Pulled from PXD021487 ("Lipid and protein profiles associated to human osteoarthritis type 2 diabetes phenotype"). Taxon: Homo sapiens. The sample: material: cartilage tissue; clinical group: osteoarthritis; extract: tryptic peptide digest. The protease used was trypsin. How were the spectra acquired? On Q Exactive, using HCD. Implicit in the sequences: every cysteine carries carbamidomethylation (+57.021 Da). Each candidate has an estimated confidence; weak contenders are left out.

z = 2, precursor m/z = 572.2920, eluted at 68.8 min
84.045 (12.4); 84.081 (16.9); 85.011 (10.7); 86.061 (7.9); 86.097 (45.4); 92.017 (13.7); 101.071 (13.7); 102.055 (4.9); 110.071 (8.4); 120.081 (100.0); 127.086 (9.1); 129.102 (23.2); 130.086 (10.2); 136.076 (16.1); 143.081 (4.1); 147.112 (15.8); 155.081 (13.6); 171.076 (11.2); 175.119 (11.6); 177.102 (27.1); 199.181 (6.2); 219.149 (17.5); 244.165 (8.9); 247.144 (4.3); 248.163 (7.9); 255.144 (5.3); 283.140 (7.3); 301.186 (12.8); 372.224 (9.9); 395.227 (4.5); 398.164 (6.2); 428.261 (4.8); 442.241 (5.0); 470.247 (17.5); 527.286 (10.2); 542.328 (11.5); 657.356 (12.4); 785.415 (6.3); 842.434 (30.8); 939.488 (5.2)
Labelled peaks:
- 84.045: immonium Q-NH3
- 84.081: immonium K-NH3
- 86.097: immonium L/I
- 101.071: immonium Q
- 120.081: immonium F
- 127.086: int(PG-CO)
- 129.102: y(1)-H2O
- 130.086: y(1)-NH3
- 147.112: y(1)
- 155.081: int(PG)
- 177.102: a(2)
- 244.165: y(2)
- 283.140: int(PGQ)
- 301.186: y(3)
- 372.224: y(4)
- 398.164: int(PGQD)
- 470.247: y(10)^2
- 542.328: y(6)
- 657.356: y(7)
- 785.415: y(8)
- 842.434: y(9)
- 939.488: y(10)
Rank 1: GFPGQDGLAGPK
ID confidence: almost certain
Modifications: none; Elemental formula: C51H78N14O16; Monoisotopic mass: 1142.5720 Da; Mass error: -2.3 ppm; Intensity explained: 73%; Bonds covered: 9 of 11; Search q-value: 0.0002; From protein: Collagen alpha-1(II) chain (COL2A1, P02458); Protein positions: 516-527; Neutral mass: 1142.569 Da; Order not fixed by the main ion series: G1-F2, G7-L8